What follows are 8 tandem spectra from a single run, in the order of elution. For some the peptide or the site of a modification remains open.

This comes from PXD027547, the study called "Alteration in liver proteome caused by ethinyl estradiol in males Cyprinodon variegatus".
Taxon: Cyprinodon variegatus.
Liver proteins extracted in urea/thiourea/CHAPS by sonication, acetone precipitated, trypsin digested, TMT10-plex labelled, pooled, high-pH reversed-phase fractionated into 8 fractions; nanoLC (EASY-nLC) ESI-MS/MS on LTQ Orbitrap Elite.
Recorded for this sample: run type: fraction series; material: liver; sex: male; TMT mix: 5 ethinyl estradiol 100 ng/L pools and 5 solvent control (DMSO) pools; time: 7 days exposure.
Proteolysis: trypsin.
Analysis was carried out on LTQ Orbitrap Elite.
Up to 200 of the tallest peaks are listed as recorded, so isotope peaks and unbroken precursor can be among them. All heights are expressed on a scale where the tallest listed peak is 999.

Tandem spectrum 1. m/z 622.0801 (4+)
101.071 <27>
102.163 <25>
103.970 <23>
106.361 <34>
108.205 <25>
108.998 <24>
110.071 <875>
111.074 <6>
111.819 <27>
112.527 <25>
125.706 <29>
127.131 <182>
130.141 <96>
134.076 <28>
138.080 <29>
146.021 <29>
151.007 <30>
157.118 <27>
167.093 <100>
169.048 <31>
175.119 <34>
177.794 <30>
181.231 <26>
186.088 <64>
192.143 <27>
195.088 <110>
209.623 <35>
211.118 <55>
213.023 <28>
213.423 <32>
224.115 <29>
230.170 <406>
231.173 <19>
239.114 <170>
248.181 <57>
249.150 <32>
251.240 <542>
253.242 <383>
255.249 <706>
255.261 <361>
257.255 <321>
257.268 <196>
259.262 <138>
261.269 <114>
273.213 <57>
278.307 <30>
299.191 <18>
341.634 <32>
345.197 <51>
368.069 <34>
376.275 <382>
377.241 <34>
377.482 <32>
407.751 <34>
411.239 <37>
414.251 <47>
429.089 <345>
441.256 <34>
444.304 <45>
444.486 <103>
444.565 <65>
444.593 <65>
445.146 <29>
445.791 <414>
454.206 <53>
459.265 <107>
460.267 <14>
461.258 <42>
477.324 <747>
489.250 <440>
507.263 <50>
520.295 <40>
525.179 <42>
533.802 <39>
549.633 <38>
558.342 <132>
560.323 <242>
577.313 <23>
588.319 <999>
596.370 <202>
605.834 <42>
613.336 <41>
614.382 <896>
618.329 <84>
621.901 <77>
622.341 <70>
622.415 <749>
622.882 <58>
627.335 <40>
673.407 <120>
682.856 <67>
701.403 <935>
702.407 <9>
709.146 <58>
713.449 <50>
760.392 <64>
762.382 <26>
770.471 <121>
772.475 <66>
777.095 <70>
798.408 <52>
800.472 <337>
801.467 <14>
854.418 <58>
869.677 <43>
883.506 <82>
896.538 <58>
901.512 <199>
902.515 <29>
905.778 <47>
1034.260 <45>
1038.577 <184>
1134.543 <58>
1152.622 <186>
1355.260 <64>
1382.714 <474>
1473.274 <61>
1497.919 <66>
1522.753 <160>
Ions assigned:
376.275	y1
477.324	y2
614.382	y3
713.449	y4
770.471	y5
345.197	b1
489.250	b3
588.319	b4
701.403	b5
800.472	b6
901.512	b7
1038.577	b8
1152.622	b10
627.335	b11++
1382.714	b12
596.370	y3-H2O
441.256	y6-NH3++
883.506	b7-H2O
618.329	b11-H2O++
682.856	b12-H2O++
461.258	a3
560.323	a4
673.407	a5
772.475	a6
167.093	int. HG-CO
186.088	int. GQ
195.088	int. HG
211.118	int. TH-CO
239.114	int. TH
101.071	imm(Q)
110.071	imm(H)
230.170	tag ion
127.131	reporter
130.141	reporter
111.074	imm(H) M+1
231.173	tag ion M+1
702.407	b5 M+1
902.515	b7 M+1
Best hit: (tmt)-DGSVLVTHGGTEM(ox)GQGVHTK(tmt) picked at isotope +1 - very high
Formula: C99[13C]8H176N28[15N]2O35S; Order taken from the database: G2-S3, M13-Q15

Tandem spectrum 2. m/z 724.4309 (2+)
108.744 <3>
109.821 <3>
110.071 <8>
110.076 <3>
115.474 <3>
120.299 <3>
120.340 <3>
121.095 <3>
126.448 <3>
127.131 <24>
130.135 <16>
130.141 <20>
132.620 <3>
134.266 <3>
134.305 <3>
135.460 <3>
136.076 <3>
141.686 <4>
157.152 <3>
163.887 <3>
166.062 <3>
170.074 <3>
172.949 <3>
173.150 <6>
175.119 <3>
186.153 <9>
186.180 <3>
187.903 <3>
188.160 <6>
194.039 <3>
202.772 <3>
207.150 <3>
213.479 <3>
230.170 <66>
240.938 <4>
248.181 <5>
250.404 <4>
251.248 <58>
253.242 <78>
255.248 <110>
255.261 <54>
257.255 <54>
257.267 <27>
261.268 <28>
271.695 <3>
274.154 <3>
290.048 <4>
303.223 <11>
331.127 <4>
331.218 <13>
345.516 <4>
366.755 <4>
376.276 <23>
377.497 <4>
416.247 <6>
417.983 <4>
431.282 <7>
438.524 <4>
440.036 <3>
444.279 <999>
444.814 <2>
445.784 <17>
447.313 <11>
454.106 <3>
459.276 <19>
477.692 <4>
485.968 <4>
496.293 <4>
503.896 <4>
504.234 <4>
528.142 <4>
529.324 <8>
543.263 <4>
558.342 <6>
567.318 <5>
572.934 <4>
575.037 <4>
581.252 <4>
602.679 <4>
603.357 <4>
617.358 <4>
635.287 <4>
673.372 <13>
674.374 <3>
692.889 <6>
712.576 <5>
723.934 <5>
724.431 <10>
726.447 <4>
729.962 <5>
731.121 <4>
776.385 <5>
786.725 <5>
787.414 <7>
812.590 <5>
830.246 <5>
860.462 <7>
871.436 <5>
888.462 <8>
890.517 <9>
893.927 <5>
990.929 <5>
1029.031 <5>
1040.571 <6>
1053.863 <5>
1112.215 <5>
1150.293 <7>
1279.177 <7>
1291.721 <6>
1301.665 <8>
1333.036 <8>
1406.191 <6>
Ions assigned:
376.276	y1
447.313	y2
890.517	y6
331.218	b1
459.276	b2
558.342	b3
673.372	b4
787.414	b5
888.462	b6
871.436	b6-NH3
303.223	a1
431.282	a2
860.462	a6
724.431	parent++
230.170	tag ion
127.131	reporter
130.135	reporter
130.141	reporter
674.374	b4 M+1
Best hit: (tmt)-TQVN(deam)NTIAK(tmt) - moderate

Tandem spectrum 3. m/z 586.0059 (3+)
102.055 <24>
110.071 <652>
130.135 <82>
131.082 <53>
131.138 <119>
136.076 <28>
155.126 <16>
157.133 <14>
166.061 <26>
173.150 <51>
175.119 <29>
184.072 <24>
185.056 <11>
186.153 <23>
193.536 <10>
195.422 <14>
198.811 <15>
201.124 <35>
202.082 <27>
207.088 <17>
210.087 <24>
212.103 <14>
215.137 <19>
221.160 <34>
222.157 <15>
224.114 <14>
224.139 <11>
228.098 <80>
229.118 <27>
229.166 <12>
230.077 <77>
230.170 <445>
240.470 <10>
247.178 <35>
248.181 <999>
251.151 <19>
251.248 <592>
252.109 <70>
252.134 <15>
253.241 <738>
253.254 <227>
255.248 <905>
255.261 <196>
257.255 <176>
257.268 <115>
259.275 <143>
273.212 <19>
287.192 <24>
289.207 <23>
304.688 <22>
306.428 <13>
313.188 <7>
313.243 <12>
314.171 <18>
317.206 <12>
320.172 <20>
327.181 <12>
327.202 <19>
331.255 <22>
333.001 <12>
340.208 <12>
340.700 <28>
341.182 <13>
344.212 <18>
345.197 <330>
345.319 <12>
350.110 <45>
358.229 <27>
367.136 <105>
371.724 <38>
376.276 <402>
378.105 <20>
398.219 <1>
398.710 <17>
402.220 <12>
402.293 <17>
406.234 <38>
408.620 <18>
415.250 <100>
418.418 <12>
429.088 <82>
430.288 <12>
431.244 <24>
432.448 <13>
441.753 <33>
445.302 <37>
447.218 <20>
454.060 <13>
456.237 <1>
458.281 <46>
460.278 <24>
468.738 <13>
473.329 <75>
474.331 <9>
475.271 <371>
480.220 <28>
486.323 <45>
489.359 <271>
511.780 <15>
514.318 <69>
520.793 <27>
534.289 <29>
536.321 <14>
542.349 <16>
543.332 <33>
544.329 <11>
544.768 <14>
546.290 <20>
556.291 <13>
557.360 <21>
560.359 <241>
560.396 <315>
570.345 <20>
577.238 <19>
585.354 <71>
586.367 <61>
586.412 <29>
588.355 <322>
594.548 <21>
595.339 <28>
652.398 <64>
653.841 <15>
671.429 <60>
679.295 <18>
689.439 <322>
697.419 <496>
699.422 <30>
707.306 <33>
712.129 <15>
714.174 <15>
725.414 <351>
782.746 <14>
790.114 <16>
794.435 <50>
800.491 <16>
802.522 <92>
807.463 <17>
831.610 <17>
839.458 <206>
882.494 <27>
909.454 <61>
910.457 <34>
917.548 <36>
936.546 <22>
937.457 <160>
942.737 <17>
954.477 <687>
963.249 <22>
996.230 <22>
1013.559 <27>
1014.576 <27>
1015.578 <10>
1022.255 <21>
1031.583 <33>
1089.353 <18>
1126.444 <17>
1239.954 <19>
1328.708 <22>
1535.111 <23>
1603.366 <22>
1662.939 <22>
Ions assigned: none made
Best hit: no reliable match

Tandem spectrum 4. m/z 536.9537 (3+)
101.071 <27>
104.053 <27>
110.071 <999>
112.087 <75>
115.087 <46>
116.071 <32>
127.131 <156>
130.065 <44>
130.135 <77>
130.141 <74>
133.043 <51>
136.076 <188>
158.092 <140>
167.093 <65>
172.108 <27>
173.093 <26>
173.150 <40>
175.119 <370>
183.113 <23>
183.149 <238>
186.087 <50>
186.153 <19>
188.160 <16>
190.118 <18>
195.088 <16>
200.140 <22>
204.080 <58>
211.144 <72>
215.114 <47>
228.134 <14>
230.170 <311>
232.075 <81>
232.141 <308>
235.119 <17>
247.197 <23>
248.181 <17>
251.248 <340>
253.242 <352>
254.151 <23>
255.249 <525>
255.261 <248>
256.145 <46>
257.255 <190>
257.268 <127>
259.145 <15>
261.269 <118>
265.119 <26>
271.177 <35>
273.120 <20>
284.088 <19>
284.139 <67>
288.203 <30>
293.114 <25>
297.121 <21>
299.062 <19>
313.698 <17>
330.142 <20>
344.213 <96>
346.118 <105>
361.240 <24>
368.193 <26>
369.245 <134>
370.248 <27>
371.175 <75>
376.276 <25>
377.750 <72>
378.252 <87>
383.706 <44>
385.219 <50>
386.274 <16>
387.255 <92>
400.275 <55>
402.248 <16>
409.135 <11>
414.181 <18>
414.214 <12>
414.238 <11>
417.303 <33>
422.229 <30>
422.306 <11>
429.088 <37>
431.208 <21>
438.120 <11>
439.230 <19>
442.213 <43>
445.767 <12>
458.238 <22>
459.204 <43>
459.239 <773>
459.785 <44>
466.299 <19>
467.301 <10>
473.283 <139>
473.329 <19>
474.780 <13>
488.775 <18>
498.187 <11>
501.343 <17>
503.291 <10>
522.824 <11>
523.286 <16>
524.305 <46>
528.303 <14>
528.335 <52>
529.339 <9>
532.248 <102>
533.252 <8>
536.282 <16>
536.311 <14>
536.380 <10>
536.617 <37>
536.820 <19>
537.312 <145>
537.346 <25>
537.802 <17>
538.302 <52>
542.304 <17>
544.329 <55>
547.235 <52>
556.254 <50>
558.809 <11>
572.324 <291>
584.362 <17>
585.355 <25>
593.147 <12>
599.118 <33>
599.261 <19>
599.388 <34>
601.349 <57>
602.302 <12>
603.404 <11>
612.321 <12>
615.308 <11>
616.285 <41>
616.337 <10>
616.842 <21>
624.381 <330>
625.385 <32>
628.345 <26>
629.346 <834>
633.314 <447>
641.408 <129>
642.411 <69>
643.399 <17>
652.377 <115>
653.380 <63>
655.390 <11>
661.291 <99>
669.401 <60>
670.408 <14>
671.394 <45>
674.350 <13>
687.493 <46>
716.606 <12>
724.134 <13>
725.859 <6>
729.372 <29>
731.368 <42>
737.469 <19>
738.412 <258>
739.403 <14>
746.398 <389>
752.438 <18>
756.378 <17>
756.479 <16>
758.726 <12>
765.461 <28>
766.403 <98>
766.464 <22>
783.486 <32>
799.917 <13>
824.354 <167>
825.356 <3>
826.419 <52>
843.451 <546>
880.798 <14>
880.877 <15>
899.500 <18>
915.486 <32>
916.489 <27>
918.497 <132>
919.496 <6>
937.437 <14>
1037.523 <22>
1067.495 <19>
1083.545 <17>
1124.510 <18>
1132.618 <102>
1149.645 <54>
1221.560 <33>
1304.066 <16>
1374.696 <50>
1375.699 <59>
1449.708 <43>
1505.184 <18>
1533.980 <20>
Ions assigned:
175.119	y1
232.141	y2
532.248	y5
661.291	y6
824.354	y7
937.437	y8
386.274	b1
669.401	b3
473.283	b5++
1374.696	b9
158.092	y1-NH3
215.114	y2-NH3
330.142	y3-NH3
466.299	b2-NH3
652.377	b3-NH3
765.461	b4-NH3
641.408	a3
101.071	imm(Q)
112.087	imm(R-NH3)
136.076	imm(Y)
230.170	tag ion
127.131	reporter
130.135	reporter
130.141	reporter
467.301	b2-NH3 M+1
533.252	y5 M+1
642.411	a3 M+1
653.380	b3-NH3 M+1
670.408	b3 M+1
766.464	b4-NH3 M+1
825.356	y7 M+1
1375.699	b9 M+1
Best hit: (tmt)-RPWIYEGQDGR picked at isotope +3 - very high
Formula: C69[13C]4H109N20[15N]O20; Order taken from the database: P2-W3, G7-D9

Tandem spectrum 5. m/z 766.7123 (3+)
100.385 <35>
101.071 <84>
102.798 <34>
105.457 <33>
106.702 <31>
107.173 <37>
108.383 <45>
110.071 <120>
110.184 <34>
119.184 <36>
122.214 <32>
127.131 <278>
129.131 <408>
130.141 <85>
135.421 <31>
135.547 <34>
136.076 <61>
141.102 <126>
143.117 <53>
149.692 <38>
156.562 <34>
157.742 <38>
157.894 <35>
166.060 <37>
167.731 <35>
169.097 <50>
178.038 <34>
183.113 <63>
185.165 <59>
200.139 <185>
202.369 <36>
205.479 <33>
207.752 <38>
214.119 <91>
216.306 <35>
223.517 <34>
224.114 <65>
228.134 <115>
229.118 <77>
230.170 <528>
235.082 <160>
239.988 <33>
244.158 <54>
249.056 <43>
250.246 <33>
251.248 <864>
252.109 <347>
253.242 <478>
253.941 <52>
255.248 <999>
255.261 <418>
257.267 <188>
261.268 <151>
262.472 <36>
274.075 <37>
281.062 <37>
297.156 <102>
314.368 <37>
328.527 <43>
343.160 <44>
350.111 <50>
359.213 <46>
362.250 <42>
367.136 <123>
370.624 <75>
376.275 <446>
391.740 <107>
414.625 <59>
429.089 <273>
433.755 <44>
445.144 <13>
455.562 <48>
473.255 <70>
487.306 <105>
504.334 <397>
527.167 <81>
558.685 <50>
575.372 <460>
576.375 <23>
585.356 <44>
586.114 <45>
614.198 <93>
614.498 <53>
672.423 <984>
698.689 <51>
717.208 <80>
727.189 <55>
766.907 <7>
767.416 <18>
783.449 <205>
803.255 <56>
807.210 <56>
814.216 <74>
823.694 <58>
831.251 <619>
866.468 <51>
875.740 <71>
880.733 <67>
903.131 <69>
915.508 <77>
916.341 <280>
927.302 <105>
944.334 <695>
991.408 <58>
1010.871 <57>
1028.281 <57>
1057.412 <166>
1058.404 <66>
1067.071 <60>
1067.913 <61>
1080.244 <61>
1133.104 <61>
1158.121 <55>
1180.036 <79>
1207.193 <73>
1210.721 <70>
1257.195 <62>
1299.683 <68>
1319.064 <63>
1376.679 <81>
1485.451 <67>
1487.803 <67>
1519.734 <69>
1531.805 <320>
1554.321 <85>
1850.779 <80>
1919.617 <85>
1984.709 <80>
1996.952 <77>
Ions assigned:
376.275	y1
504.334	y2
575.372	y3
672.423	y4
915.508	y6
252.109	b2
367.136	b3
527.167	b4
614.198	b5
831.251	b7
944.334	b8
1057.412	b9
487.306	y2-NH3
244.158	y2-NH3++
783.449	y5-NH3
235.082	b2-NH3
350.111	b3-NH3
814.216	b7-NH3
927.302	b8-NH3
224.114	a2
803.255	a7
916.341	a8
297.156	int. QPA
343.160	int. NLD
101.071	imm(Q)
110.071	imm(H)
230.170	tag ion
127.131	reporter
129.131	reporter
130.141	reporter
576.375	y3 M+1
Best hit: NHDC(cam)SC(cam)GLIVNLDQPAQK(tmt) - very high
Formula: C92[13C]4H157N28[15N]O32S2; Precursor error: +2.4 ppm; Protein: Fatty-acid amide hydrolase 1 (A0A3Q2CBK4); Order taken from the database: N1-H2, C6-G7, V10-L12, D13-Q14

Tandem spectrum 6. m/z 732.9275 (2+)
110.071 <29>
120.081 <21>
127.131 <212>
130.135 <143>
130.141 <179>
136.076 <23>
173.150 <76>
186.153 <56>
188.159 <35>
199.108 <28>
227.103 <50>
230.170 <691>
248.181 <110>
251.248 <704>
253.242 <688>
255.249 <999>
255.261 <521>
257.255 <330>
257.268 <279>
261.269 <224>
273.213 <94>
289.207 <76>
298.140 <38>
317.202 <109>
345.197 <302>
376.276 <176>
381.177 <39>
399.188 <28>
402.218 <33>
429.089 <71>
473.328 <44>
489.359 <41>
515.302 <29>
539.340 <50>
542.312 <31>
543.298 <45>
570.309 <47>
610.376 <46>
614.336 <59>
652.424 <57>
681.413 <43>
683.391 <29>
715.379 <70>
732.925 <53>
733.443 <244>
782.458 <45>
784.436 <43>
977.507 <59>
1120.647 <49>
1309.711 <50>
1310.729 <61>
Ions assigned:
376.276	y1
539.340	y2
610.376	y3
681.413	y4
782.458	y5
1120.647	y9
345.197	b1
402.218	b2
570.309	b4
683.391	b5
784.436	b6
317.202	a1
542.312	a4
732.925	parent++
136.076	imm(Y)
230.170	tag ion
127.131	reporter
130.135	reporter
130.141	reporter
Best hit: (tmt)-N(deam)GPALTAAYK(tmt) - high
Formula: C61[13C]8H111N13[15N]2O19; Precursor error: +1.0 ppm; Order taken from the database: P3-A4

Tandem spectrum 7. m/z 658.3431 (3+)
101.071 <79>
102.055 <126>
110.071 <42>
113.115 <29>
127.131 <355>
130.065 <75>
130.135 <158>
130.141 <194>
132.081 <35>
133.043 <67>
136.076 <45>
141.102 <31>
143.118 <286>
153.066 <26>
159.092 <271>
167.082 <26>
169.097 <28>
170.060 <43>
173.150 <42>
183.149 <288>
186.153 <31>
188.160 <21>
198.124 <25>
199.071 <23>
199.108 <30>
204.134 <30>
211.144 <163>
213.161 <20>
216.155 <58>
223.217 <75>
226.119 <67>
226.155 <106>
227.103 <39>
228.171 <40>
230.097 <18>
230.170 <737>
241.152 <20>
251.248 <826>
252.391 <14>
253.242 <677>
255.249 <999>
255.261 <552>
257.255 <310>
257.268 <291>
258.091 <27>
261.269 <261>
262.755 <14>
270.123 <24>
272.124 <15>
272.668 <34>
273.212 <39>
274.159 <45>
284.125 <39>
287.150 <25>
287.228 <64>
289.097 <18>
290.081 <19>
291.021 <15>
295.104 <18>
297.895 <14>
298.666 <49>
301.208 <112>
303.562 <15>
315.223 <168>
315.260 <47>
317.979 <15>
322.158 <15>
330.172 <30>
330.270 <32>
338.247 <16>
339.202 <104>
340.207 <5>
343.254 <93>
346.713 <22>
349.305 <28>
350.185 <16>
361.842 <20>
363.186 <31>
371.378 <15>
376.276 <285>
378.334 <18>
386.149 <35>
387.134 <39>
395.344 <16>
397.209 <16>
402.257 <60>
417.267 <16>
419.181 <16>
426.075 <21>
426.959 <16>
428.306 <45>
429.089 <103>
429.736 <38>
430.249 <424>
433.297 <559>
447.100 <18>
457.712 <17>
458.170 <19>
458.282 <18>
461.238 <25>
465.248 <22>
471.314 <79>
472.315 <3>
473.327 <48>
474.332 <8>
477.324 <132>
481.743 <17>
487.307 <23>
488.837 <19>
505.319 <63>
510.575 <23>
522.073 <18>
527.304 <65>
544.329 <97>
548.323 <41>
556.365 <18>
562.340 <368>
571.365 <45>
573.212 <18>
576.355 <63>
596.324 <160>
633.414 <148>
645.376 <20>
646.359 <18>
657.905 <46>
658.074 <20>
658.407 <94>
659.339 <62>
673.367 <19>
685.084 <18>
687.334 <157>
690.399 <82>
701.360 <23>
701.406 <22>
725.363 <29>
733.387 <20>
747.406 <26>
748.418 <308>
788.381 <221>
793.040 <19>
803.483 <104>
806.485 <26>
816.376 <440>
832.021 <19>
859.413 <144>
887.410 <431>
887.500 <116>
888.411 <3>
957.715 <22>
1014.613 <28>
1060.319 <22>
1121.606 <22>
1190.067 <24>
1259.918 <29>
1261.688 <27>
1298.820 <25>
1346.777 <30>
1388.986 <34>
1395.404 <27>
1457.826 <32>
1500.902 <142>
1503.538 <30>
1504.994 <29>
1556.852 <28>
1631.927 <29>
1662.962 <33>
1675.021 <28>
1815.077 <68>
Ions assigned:
376.276	y1
433.297	y2
562.340	y3
748.418	y4
301.208	b1
430.249	b2
527.304	b3
687.334	b4
816.376	b5
887.410	b6
544.329	y3-H2O
272.668	y3-H2O++
429.736	y5-H2O++
273.212	a1
402.257	a2
659.339	a4
788.381	a5
859.413	a6
339.202	int. PLQ
387.134	int. EPC(cam)
458.170	int. PC(cam)EA
101.071	imm(Q)
102.055	imm(E)
133.043	imm(C(cam))
159.092	imm(W)
230.170	tag ion
127.131	reporter
130.135	reporter
130.141	reporter
340.207	int. PLQ M+1
888.411	b6 M+1
Best hit: (tmt)-AEPC(cam)EAPLQWEGK(tmt) - very high
Formula: C82[13C]8H139N19[15N]2O26S; Precursor error: -2.8 ppm; Protein: Mammalian ependymin-related protein 1 (A0A3Q2CS84); Order taken from the database: P7-Q9

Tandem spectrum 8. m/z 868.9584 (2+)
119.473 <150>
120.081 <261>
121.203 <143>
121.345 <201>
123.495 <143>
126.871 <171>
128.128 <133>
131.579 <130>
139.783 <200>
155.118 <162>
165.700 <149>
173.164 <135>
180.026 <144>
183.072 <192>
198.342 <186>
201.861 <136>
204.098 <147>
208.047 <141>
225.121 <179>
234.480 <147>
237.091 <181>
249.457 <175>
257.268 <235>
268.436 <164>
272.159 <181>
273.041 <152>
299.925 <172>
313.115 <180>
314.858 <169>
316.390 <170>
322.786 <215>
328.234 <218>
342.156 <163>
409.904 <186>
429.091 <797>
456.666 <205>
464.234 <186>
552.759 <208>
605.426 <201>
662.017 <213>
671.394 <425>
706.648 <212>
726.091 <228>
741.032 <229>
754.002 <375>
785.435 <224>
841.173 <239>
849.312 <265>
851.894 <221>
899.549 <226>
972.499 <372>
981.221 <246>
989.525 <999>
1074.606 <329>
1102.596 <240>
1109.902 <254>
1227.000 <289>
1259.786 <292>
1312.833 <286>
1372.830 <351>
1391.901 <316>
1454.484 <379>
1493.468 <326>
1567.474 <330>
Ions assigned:
237.091	y2
671.394	b4
785.435	b5
989.525	b7
1102.596	b8
972.499	b7-NH3
120.081	imm(F)
128.128	reporter
Best hit: (tmt)-VINDNFGIVEGLMS - low